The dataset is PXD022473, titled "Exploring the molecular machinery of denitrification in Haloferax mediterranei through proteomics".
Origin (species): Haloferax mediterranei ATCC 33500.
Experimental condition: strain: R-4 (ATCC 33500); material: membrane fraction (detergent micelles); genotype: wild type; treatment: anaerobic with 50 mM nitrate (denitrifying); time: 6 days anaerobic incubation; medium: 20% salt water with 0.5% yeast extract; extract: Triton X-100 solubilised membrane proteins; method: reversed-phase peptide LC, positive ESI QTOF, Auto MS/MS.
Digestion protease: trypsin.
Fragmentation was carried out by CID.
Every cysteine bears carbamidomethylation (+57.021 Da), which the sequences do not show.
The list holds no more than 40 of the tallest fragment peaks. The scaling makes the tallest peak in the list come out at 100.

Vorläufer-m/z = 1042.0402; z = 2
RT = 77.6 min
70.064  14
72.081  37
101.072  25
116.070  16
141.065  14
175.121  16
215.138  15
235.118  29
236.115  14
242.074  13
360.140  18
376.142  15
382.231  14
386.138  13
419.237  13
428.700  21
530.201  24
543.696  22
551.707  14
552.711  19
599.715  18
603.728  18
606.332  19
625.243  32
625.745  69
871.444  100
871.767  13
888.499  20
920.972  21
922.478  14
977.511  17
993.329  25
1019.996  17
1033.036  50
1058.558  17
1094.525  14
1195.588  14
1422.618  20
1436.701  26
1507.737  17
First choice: ELVPHALQTSNWTGVQFR 0.99
Elemental formula: C94H143N27O27
Calculated mass: 2082.0647 Da
Bond coverage: 9 of 17
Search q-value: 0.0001
Observed mass: 2082.066 Da
Annotation:
* 871.444 = y(15)^2+
* 1033.036 = precursor-18^2+
* 72.081 = imm(V)
* 235.118 = int PH
* 1436.701 = y(12)
* 101.072 = imm(Q)
* 920.972 = y(16)^2+
* 888.499 = b(8)
* 606.332 = y(5)
* 977.511 = y(17)^2+
* 1507.737 = y(13)
* 1058.558 = b(10)-18
* 175.121 = y(1)
* 215.138 = a(2)
* 1094.525 = y(9)
* 70.064 = imm(P)
* 1195.588 = y(10)
* 419.237 = int PHAL